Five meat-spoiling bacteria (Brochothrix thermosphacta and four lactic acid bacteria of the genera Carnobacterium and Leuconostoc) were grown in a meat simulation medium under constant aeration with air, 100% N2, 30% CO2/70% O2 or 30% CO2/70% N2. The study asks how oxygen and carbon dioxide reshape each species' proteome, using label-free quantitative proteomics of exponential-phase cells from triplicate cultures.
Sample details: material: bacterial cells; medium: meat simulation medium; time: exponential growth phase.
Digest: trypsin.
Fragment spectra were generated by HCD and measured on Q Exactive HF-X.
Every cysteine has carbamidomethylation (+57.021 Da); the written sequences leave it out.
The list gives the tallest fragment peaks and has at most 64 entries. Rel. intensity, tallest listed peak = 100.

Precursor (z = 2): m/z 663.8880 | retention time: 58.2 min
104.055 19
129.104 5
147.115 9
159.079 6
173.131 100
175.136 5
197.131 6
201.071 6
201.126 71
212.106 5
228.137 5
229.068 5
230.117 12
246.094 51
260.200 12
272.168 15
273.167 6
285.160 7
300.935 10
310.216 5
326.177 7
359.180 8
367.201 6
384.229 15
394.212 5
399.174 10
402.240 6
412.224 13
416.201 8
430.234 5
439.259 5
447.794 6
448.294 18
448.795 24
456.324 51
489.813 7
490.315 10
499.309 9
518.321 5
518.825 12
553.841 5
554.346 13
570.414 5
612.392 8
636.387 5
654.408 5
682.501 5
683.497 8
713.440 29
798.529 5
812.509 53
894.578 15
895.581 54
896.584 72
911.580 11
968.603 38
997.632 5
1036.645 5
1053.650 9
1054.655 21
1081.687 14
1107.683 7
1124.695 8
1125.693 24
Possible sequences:
1. MNLGVVTLNLPR | 90%
Mods: none | Monoisotopic mass: 1325.7489 Da | Precursor error: +9.4 ppm | Intensity explained: 28% | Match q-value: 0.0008 | Protein's organism: Brochothrix thermosphacta | Observed mass: 1325.761 Da | Stretches of unproven order: M1-N2, N9-R12
Fragment matches:
104.055 19 M immonium
129.104 5 unassigned
147.115 9 unassigned
159.079 6 unassigned
173.131 100 unassigned
175.136 5 unassigned
197.131 6 unassigned
201.071 6 unassigned
201.126 71 unassigned
212.106 5 unassigned
228.137 5 unassigned
229.068 5 b(2)-NH3
230.117 12 unassigned
246.094 51 b(2)
260.200 12 unassigned
272.168 15 unassigned
273.167 6 unassigned
285.160 7 NLG internal
300.935 10 unassigned
310.216 5 unassigned
326.177 7 unassigned
359.180 8 b(3)
367.201 6 unassigned
384.229 15 NLGV internal
394.212 5 unassigned
399.174 10 b(4)-NH3
402.240 6 unassigned
412.224 13 unassigned
416.201 8 b(4)
430.234 5 unassigned
439.259 5 unassigned
447.794 6 unassigned
448.294 18 unassigned
448.795 24 unassigned
456.324 51 unassigned
489.813 7 unassigned
490.315 10 unassigned
499.309 9 y(4)
518.321 5 unassigned
518.825 12 unassigned
553.841 5 unassigned
554.346 13 unassigned
570.414 5 unassigned
612.392 8 y(5)
636.387 5 unassigned
654.408 5 unassigned
682.501 5 unassigned
683.497 8 unassigned
713.440 29 y(6)
798.529 5 unassigned
812.509 53 y(7)
894.578 15 unassigned
895.581 54 unassigned
896.584 72 unassigned
911.580 11 y(8)
968.603 38 y(9)
997.632 5 unassigned
1036.645 5 unassigned
1053.650 9 unassigned
1054.655 21 unassigned
1081.687 14 y(10)
1107.683 7 unassigned
1124.695 8 unassigned
1125.693 24 unassigned